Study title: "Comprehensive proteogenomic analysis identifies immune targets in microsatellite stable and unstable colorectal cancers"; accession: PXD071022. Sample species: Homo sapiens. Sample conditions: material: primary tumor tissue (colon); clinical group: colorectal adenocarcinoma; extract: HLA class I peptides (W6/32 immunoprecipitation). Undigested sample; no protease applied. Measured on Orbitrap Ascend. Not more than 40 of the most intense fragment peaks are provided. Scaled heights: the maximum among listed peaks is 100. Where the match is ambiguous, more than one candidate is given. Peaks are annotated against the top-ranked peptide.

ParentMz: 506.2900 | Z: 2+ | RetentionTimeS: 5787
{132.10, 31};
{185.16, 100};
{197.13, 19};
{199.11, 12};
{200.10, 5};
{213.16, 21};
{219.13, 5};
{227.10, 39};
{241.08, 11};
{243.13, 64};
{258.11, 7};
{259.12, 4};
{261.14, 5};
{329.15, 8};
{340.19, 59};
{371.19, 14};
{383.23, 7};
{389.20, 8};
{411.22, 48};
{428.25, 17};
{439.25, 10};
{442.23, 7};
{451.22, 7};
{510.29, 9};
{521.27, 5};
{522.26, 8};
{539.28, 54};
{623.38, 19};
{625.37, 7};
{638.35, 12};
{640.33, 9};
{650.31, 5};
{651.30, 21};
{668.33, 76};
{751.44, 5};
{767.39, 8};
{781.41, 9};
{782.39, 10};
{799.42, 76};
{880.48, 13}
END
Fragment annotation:
132.10: y(1)
185.16: a(2)
199.11: internal-PE-CO
200.10: internal-AQ
213.16: b(2)
227.10: internal-PE
243.13: y(2)-H2O
258.11: internal-QE
261.14: y(2)
329.15: internal-AQE
340.19: internal-IPE
371.19: y(3)-H2O
389.20: y(3)
411.22: internal-PELA
439.25: b(4)
442.23: y(4)-H2O
539.28: internal-PELAQ
623.38: b(6)
668.33: internal-PELAQE
751.44: b(7)
781.41: y(7)-H2O
782.39: y(7)-NH3
799.42: y(7)
880.48: b(8)
Suggested sequence: VIPELAQEL
Match confidence: 0.99
Alternative assignments: none close
Calculated mass: 1010.5648 Da
Matched intensity: 82%
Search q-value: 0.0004
From protein: Cytosolic purine 5'-nucleotidase (NT5C2, P49902)
Location: 371-379
Stretches of unproven order: V1-I2, P3-E4, L5-A6